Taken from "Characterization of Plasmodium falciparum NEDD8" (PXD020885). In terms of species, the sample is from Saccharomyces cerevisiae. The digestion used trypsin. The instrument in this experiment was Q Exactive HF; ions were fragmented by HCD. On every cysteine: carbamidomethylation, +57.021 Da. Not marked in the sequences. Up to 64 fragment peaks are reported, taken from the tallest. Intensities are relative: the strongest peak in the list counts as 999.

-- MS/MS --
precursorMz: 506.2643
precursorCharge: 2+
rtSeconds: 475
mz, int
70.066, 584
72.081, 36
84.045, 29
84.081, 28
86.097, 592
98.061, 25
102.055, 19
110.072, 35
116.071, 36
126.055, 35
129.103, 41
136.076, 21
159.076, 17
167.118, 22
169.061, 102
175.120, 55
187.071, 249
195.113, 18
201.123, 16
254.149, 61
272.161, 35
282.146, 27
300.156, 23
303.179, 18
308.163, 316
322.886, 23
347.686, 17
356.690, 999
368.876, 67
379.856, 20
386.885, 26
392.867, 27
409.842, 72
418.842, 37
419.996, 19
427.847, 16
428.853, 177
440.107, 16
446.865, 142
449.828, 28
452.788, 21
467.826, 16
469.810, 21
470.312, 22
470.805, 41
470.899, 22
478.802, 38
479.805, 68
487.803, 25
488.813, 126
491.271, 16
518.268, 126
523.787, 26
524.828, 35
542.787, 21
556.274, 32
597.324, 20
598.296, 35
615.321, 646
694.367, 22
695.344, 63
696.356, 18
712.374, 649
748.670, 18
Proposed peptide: EGIPPSQQR
Match confidence: 0.99
Runners-up: n/a
PTMs: none
Precursor mass error: -0.5 ppm
Bond coverage: 6 of 8
Source protein: NEDD8-like protein RUB1 (RUB1, Q03919)
Position in protein: 34-42
Taxon: Saccharomyces cerevisiae
Assigned peaks:
mz,ion
175.120,y(1)
303.179,y(2)
518.268,y(4)
615.321,y(5)
308.163,y(5)++
712.374,y(6)
356.690,y(6)++
187.071,b(2)
300.156,b(3)
598.296,y(5)-NH3
694.367,y(6)-H2O
695.344,y(6)-NH3
347.686,y(6)-H2O++
169.061,b(2)-H2O
282.146,b(3)-H2O
102.055,a(1)
159.076,a(2)
272.161,a(3)
167.118,internal-PP-CO
195.113,internal-PP
70.066,immonium P
84.045,immonium E-H2O
86.097,immonium L/I